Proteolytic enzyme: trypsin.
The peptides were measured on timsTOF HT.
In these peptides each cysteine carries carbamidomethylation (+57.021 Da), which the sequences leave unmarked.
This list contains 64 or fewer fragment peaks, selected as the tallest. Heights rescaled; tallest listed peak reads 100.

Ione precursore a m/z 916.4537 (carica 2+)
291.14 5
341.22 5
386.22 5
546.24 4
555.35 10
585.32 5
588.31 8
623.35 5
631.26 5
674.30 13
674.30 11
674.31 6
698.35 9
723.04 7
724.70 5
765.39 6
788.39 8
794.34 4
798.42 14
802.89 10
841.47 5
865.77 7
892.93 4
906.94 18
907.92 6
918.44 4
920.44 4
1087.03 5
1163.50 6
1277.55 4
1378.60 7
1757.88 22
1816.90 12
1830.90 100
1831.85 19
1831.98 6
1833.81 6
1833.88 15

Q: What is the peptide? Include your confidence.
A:
  LNILTNGGMMLGACPNR	99%

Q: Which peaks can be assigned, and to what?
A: 341.22 b3 | 386.22 y3 | 546.24 y4 | 555.35 b5 | 674.30 y6 | 802.89 y15++ | 918.44 y8 | 1163.50 y11 | 1277.55 y12 | 1378.60 y13

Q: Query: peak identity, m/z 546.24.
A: Ion y4 is the peak at m/z 546.24: the last 4 residues (CPNR), charge 1+.

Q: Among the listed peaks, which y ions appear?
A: y3, y4, y6, y8, y11, y12, y13 and y15.